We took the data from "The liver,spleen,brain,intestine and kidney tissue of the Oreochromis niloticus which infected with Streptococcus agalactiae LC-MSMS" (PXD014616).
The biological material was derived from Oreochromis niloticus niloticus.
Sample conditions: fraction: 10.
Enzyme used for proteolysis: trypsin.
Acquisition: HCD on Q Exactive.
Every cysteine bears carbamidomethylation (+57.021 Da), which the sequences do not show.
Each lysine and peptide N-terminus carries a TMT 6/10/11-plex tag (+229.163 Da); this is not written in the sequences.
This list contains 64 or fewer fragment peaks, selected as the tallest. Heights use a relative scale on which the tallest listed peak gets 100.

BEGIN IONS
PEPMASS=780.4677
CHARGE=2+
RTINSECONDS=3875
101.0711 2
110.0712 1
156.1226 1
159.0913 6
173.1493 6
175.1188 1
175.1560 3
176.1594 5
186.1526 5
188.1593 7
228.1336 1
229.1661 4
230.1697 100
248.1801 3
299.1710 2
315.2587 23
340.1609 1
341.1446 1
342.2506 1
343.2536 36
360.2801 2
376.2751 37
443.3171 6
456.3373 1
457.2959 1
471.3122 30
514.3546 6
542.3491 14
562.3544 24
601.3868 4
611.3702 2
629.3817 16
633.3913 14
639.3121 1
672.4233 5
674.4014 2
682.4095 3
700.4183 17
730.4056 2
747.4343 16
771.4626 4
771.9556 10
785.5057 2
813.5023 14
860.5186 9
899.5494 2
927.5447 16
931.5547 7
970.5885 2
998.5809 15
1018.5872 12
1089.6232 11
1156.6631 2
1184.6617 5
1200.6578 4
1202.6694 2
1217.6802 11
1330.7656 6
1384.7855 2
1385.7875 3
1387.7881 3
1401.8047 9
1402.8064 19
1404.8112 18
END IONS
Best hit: LQASALNAWK
Probability: 0.99
Mods: only the fixed ones
Elemental formula: C66[13C]8H120N16[15N]2O18
Monoisotopic mass: 1558.9237 Da
Share of listed intensity explained: 82%
Source protein: Fructose-bisphosphate aldolase (ALDOC, A0A669BD16)
Protein positions: 365-374
Neutral mass: 1558.921 Da
Ion assignments: 376.2751 y1+ | 562.3544 y2+ | 633.3913 y3+ | 747.4343 y4+ | 860.5186 y5+ | 931.5547 y6+ | 1018.5872 y7+ | 1089.6232 y8+ | 1217.6802 y9+ | 343.2536 b1+ | 471.3122 b2+ | 542.3491 b3+ | 629.3817 b4+ | 700.4183 b5+ | 813.5023 b6+ | 927.5447 b7+ | 998.5809 b8+ | 1184.6617 b9+ | 730.4056 y4-NH3+ | 1200.6578 y9-NH3+ | 611.3702 b4-H2O+ | 682.4095 b5-H2O+ | 315.2587 a1+ | 443.3171 a2+ | 514.3546 a3+ | 601.3868 a4+ | 672.4233 a5+ | 785.5057 a6+ | 899.5494 a7+ | 970.5885 a8+ | 1156.6631 a9+ | 771.4626 prec-H2O++ | 771.9556 prec-NH3++ | 228.1336 internal LN | 299.1710 internal ALN | 101.0711 Imm-Q | 159.0913 Imm-W | 230.1697 intact tag